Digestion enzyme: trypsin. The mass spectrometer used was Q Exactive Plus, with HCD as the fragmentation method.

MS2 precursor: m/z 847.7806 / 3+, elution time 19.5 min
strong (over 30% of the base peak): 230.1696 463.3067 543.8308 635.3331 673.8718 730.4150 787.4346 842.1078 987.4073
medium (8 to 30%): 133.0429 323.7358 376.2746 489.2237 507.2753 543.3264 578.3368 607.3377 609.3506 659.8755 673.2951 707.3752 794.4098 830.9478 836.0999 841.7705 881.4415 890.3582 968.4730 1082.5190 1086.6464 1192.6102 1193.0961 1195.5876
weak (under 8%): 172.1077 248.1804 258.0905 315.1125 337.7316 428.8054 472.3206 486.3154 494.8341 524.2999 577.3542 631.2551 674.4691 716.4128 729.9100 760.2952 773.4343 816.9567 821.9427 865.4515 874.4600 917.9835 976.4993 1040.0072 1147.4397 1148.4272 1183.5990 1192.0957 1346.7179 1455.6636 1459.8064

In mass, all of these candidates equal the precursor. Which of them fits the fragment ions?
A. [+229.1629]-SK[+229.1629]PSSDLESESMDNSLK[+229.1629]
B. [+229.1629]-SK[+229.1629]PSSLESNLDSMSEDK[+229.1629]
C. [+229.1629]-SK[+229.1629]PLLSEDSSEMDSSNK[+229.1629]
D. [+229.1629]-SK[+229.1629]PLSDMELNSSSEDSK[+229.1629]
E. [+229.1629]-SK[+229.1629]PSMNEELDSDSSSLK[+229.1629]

Answer D: [+229.1629]-SK[+229.1629]PLSDMELNSSSEDSK[+229.1629].

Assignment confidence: 0.99
Marked peaks:
mz,ion
376.2746,y1 +K[+229.1629]
463.3067,y2 +S
578.3368,y3 +D
707.3752,y4 +E
794.4098,y5 +S
881.4415,y6 +S
968.4730,y7 +S
1082.5190,y8 +N
1195.5876,y9 +L
1455.6636,y11 +ME
674.4691,b2 +[+229.1629]-SK[+229.1629]
337.7316,b2^2+
486.3154,b5^2+ +PLS
1086.6464,b6 +D
543.8308,b6^2+
609.3506,b7^2+ +M
1346.7179,b8 +E
673.8718,b8^2+
1459.8064,b9 +L
730.4150,b9^2+
787.4346,b10^2+ +N
830.9478,b11^2+ +S
874.4600,b12^2+ +S
917.9835,b13^2+ +S
1040.0072,b15^2+ +ED
821.9427,b11-H2O^2+
865.4515,b12-H2O^2+
841.7705,prec-H2O^3+
842.1078,prec-NH3^3+
230.1696,tag ion
Likely co-fragmented peptide: [+229.1629]-GGYQPPFC[+57.0215]EEC[+57.0215]PGC[+57.0215]PSPC[+57.0215]GR, 3+, precursor 847.69. Ions: y4 489.2237, b3 507.2753, b4 635.3331, y8 890.3582, y9 987.4073, y10 1147.4397